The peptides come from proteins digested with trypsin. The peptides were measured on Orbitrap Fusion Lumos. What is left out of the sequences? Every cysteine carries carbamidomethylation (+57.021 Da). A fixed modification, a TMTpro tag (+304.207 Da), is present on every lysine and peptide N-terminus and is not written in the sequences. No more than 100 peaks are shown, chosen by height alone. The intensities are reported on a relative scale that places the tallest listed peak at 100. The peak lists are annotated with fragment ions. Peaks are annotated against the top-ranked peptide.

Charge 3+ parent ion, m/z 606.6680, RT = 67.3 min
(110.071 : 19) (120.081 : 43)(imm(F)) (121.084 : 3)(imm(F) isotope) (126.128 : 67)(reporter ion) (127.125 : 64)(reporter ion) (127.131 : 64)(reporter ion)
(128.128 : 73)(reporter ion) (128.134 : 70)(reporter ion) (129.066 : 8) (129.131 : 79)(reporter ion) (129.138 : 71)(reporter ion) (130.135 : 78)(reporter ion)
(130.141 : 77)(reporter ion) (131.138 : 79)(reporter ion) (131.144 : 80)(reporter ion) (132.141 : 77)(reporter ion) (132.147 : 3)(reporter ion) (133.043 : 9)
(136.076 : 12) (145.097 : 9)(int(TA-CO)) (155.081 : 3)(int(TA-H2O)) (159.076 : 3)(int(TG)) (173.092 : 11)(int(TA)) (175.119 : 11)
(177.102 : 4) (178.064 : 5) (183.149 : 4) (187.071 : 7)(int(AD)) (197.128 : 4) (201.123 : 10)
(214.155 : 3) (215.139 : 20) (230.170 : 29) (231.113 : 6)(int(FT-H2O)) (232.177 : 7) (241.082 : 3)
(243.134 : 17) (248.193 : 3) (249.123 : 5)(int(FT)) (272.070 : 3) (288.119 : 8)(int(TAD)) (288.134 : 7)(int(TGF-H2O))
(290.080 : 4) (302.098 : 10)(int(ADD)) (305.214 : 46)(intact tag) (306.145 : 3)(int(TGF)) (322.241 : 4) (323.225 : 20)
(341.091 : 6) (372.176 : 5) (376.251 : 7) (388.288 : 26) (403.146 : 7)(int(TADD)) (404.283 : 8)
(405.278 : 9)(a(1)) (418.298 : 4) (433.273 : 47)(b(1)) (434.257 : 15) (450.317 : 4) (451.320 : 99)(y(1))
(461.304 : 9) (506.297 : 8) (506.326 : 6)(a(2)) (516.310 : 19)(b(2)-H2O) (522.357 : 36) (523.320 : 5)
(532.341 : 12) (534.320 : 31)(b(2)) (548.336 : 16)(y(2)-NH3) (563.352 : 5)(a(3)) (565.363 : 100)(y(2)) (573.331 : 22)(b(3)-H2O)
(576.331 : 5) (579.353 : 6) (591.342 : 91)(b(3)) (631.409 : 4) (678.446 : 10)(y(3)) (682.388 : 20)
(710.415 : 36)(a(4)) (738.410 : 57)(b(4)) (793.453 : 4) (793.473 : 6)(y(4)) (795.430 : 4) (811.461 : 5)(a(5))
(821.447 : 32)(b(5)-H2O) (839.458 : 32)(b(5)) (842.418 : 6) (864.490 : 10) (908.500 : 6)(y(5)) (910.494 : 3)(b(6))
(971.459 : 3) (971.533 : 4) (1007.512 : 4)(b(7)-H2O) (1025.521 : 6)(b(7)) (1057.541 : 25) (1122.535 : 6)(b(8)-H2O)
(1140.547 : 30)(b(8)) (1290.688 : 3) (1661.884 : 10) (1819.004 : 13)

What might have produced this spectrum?
QTGFTADDINK
Est. probability: 99%
Alternatives: none close

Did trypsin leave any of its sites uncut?
There are none.